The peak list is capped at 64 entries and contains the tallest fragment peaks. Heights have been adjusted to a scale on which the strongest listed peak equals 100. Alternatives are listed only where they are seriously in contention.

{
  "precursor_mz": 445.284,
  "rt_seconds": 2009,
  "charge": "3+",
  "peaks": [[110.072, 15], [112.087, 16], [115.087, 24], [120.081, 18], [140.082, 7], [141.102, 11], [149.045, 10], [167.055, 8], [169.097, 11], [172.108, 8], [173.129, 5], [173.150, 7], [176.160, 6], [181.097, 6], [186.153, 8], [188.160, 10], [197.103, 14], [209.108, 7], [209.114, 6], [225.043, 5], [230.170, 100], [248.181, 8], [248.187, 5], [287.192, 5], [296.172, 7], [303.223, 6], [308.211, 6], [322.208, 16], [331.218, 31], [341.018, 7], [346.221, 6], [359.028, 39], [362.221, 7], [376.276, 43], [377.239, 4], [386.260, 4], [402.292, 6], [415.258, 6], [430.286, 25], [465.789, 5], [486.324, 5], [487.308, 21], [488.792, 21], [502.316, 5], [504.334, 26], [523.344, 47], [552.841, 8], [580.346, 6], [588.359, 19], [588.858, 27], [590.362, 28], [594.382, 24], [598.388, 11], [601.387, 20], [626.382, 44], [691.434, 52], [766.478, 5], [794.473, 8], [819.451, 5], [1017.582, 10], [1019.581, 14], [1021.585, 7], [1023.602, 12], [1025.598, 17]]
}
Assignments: y1 +K[TMT6plex] 376.276; y2 +F 523.344; y3 +A 594.382; y4 +P 691.434; y4^2+ 346.221; y7^2+ +VGR 502.316; b1 +[TMT6plex]-T 331.218; b2 +V 430.286; b3 +G 487.308; b4^2+ +R 322.208; b4-NH3 626.382; b5-NH3^2+ 362.221; b6-NH3 794.473; a1 303.223; a2 402.292; Imm-R-NH3 112.087; Imm-F 120.081; whole tag 230.170
Proposed sequence: [TMT6plex]-TVGRPAFK[TMT6plex], 99%
Molecular formula: C56[13C]8H106N14[15N]2O14; Calculated monoisotopic mass: 1332.8284 Da; Intensity explained: 48%; Bond coverage: 7 of 7; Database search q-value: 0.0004; Taxon: Homo sapiens; Observed mass: 1332.830 Da; Order not shown by the fragments: none

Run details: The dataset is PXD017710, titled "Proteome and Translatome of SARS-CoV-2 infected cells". The sample material stems from Homo sapiens. Sample details: run type: fraction series; material: cells; fraction: 8. Digestion: trypsin. The mass spectrometer used was Q Exactive HF, with HCD as the fragmentation method.